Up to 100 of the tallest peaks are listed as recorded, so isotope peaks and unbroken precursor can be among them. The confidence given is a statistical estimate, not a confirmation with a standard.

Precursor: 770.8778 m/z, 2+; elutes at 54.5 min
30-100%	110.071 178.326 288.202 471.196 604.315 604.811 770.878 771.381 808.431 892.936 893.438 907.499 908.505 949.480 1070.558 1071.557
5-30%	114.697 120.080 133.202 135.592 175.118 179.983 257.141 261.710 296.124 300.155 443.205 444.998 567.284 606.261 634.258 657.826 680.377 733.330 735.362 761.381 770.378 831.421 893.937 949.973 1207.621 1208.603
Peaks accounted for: 175.12 y1+ +R, 567.28 y5+, 680.38 y6+ +L, 808.43 y7+ +Q, 907.50 y8+ +V, 1070.56 y9+ +Y, 1207.62 y10+ +H, 604.32 y10++, 471.20 b4+, 634.26 b5+ +Y, 733.33 b6+ +V, 443.21 a4+, 770.88 precursor++, 110.07 imm(H), 120.08 imm(F), 771.38 precursor++ isotope, 908.51 y8+ isotope, 1071.56 y9+ isotope
Rank 1: DAFHYVQLGTAYR [almost certain]
Mods: none; Elemental formula: C71H101N19O20; Theoretical neutral mass: 1539.7470 Da; Mass error: -3.9 ppm; Share of listed intensity explained: 59%; Bond coverage: 7 of 12; Protein: 5'-nucleotidase domain-containing protein 2 (NT5DC2, Q9H857); Residues: 134-146; Observed mass: 1539.741 Da

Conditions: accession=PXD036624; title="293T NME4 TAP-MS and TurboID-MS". Material from Homo sapiens was analysed. Conditions of this sample: strain: HEK293T; material: cells; treatment: bait: NME4. Cleavage enzyme: trypsin. Setup: Q Exactive HF, HCD.